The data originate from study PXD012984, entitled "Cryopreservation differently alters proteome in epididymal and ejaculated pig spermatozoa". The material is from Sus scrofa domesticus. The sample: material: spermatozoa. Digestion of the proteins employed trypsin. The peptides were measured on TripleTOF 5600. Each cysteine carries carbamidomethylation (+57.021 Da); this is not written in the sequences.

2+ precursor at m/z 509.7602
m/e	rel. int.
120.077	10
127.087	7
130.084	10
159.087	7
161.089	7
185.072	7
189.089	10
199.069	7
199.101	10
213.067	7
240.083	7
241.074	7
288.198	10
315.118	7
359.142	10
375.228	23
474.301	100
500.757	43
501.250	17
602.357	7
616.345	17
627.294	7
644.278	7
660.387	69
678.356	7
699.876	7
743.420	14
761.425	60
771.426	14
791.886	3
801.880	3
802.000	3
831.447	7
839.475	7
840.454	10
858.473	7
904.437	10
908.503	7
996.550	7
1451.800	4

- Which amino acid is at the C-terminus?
  R (arginine).

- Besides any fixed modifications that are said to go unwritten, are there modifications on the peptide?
  Modifications to report: none.

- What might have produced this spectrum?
  CPTWVSLR [very high, 99%]

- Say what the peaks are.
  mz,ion
240.083,b2-H2O
288.198,y2
359.142,b3
375.228,y3
474.301,y4
500.757,parent-H2O++
501.250,parent-NH3++
644.278,b5
660.387,y5
743.420,y6-H2O
761.425,y6
840.454,y7-H2O
858.473,y7

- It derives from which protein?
  Fascin (FSCN3, Q2I373), residues 262 to 269 (not unique: other genes encoding it, 1).